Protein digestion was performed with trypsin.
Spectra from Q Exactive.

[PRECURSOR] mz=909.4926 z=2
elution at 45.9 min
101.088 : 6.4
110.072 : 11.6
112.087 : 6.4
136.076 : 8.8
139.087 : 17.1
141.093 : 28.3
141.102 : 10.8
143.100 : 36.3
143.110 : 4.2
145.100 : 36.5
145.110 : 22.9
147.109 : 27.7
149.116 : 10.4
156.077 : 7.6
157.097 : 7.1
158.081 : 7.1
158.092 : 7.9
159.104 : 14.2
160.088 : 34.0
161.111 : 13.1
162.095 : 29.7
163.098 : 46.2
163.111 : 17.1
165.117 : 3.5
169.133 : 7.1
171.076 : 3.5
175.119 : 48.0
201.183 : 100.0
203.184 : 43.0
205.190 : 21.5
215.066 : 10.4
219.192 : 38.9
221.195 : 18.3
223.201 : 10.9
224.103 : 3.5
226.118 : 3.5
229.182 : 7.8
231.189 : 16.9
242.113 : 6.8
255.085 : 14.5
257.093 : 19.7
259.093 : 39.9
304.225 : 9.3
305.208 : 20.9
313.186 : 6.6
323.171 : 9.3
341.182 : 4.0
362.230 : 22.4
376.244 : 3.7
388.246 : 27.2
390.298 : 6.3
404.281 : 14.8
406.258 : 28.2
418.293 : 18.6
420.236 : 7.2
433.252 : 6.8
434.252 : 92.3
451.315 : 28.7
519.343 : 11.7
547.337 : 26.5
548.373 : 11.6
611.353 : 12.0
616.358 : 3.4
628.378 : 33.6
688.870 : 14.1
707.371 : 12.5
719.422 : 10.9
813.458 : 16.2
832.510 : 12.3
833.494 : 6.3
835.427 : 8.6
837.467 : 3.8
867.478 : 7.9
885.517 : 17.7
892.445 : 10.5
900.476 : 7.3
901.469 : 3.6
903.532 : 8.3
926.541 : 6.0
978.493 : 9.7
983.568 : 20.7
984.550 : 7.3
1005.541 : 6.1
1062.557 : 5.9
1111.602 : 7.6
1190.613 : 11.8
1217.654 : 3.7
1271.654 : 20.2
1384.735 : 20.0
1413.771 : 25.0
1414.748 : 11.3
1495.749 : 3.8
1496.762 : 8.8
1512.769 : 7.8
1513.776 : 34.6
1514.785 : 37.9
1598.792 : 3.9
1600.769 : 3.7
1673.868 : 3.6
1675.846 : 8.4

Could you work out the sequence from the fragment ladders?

The precursor at m/z 909.4926 with charge 2+ has a neutral mass of 1816.971 Da.

From the C-terminus, the y series, with water plus one proton (19.018) as its origin:
y1 175.119: +156.101 = R
y ion 628.378: +453.259 = a gap (residues unknown)
y ion 813.458: +185.080 = tentatively A + N, or G + Q, order unknown
y ion 926.541: +113.083 = L/I
y ion 983.568: +57.027 = G
y ion 1271.654: +288.086 = tentatively C(+57.02) + Q, order unknown
y ion 1384.735: +113.081 = L/I
What is left from the last y ion to MH+: 433.24 = E with the terminal +304.21

b series, reading in from the N-terminus, initial value a proton (1.007):
b1 434.252: +433.245 = E with the terminal +304.21
b2 547.337: +113.085 = L/I
b3 707.371: +160.034 = C(+57.02)
b4 835.427: +128.056 = Q
b5 892.445: +57.018 = G
b6 1005.541: +113.096 = L/I
b7 1062.557: +57.016 = G
b8 1190.613: +128.056 = Q

What the steps support is (itraq8)-ELC(cam)QGLGQ<gap 453.259>R; they leave the rest open. I and L are not distinguished.

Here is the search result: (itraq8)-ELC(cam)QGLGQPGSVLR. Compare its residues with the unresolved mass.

453.259 = PGSVL (calculated 453.259)
Total: 1816.977 Da calculated, 1816.971 Da from the precursor.

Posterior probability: 0.99
Fragment ions: 112.087 (R-NH3 immonium); 158.092 (y1-NH3); 175.119 (y1); 224.103 (internal PGS-H2O); 242.113 (internal PGS); 341.182 (internal PGSV); 406.258 (a1); 434.252 (b1); 519.343 (a2); 547.337 (b2); 611.353 (y6-NH3); 628.378 (y6); 707.371 (b3); 813.458 (y8); 835.427 (b4); 892.445 (b5); 926.541 (y9); 983.568 (y10); 1005.541 (b6); 1062.557 (b7); 1190.613 (b8); 1271.654 (y12); 1384.735 (y13); 1512.769 (b12-H2O); 1513.776 (b12-NH3); 1514.785 (b12-NH3 13C)